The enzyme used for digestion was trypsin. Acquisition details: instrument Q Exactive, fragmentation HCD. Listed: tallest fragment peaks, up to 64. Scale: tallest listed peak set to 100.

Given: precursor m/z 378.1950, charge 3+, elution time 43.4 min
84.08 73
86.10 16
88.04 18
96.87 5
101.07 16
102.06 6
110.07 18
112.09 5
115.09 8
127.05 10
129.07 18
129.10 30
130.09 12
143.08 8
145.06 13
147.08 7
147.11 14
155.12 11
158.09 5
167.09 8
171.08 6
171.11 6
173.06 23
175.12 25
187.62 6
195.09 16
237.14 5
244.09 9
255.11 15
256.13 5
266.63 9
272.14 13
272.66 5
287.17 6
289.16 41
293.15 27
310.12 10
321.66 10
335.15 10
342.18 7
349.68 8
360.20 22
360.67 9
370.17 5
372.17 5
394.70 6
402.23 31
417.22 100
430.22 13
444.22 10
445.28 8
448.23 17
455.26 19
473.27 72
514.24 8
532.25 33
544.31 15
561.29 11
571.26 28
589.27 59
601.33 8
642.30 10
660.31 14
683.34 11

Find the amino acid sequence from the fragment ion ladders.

The precursor's neutral mass is 1131.563 Da, given m/z 378.1950 and charge 3+.

y ladder as read from the C-terminus, with water plus a proton (19.018) as the base:
y1 175.12: +156.10 = R
y2 289.16: +114.04 = N
y3 360.20: +71.04 = A
y4 417.22: +57.02 = G
y5 532.25: +115.03 = D
y6 589.27: +57.02 = G
y7 660.31: +71.04 = A
From the last y ion to the whole peptide (MH+): 472.26 = residues not identified by this step

We read the b series from the N-terminus, starting from a proton (1.007):
b ion 402.23: +401.22 = residues not identified by this step
b ion 473.27: +71.04 = A
b ion 544.31: +71.04 = A
b ion 601.33: +57.02 = G

Putting the steps together: {401.22}AAGDGANR. This is not a full sequence.

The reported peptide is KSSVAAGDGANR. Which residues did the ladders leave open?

KSSV accounts for the 401.22 gap (calc. 401.227).
The peptide's calculated mass is 1131.563 Da.

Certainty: 0.99
Labelled peaks: 84.08 -> imm(K-NH3) | 88.04 -> imm(D) | 101.07 -> int. AG-CO | 112.09 -> imm(R-NH3) | 129.07 -> int. AG | 143.08 -> b3-H2O(2+) | 145.06 -> int. GD-CO | 158.09 -> y1-NH3 | 171.11 -> int. VA | 173.06 -> int. GD | 175.12 -> y1 | 237.14 -> b5(2+) | 244.09 -> int. AGD | 266.63 -> y5(2+) | 272.14 -> y2-NH3 | 272.66 -> b6(2+) | 289.16 -> y2 | 349.68 -> b8-H2O(2+) | 360.20 -> y3 | 402.23 -> b4 | 417.22 -> y4 | 455.26 -> b5-H2O | 473.27 -> b5 | 514.24 -> y5-H2O | 532.25 -> y5 | 544.31 -> b6 | 571.26 -> y6-H2O | 589.27 -> y6 | 601.33 -> b7 | 642.30 -> y7-H2O | 660.31 -> y7